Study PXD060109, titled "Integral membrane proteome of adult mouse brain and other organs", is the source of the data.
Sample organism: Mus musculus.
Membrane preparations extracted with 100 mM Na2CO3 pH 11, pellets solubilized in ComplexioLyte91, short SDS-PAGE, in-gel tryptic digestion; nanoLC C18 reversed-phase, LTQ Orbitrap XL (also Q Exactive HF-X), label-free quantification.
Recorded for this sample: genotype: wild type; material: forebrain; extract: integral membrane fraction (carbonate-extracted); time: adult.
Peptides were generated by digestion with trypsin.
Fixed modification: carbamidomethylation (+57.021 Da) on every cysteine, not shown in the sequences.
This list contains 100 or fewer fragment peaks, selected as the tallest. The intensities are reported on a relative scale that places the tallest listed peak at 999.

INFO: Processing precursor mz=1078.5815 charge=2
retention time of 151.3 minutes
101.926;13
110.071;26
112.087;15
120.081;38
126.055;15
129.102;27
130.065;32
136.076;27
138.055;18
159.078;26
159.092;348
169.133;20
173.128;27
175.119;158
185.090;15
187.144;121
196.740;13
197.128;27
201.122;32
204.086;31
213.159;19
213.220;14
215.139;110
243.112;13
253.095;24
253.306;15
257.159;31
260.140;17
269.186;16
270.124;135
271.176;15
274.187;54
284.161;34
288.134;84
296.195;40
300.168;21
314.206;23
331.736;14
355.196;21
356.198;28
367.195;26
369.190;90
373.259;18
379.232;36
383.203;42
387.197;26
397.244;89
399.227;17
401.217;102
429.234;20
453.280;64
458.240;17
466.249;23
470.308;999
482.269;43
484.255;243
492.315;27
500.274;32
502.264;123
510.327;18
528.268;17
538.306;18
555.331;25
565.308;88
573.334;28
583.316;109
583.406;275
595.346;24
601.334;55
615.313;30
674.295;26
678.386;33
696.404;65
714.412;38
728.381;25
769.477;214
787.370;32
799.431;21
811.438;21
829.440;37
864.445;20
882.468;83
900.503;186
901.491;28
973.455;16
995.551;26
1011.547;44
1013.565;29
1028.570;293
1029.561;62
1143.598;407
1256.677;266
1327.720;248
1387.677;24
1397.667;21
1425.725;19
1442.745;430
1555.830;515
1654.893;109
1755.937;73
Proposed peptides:
  TLWTVLDAIDQMWLPVVR (confident)
PTMs: none; Formula: C101H158N24O26S; Precursor mass error: -0.7 ppm; Cleavages seen: 15 of 17; Protein's organism: Mus musculus; Measured neutral mass: 2155.148 Da; Order taken from the database: T1-L2, W13-L14
Ion assignments:
- 470.308: y4
- 1555.830: y13
- 1442.745: y12
- 1143.598: y9
- 159.092: W immonium
- 1028.570: y8
- 1256.677: y10
- 1327.720: y11
- 484.255: b4-18
- 769.477: y6
- 900.503: y7
- 175.119: y1
- 270.124: internal WT-18
- 502.264: b4
- 187.144: a2
- 215.139: b2
- 1654.893: y14
- 583.316: b5-18
- 401.217: b3
- 288.134: internal WT
- 882.468: b8-18
- 1755.937: y15
- 696.404: b6-18
- 453.280: y4-17
- 601.334: b5
- 274.187: y2
- 1011.547: y8-17
- 383.203: b3-18
- 296.195: internal PVV
- 714.412: b6
- 829.440: b7
- 201.122: internal TV
- 257.159: y2-17
- 1013.565: b9
- 197.128: b2-18
- 173.128: internal TV-28
- 995.551: b9-18
- 1387.677: b12
- 314.206: internal TVL
- 300.168: internal LW
- 811.438: b7-18
- 429.234: internal TVLD
- 1425.725: y12-17
- 213.159: internal VL
- 373.259: y3
- 260.140: internal WT-28
- 112.087: R-17 immonium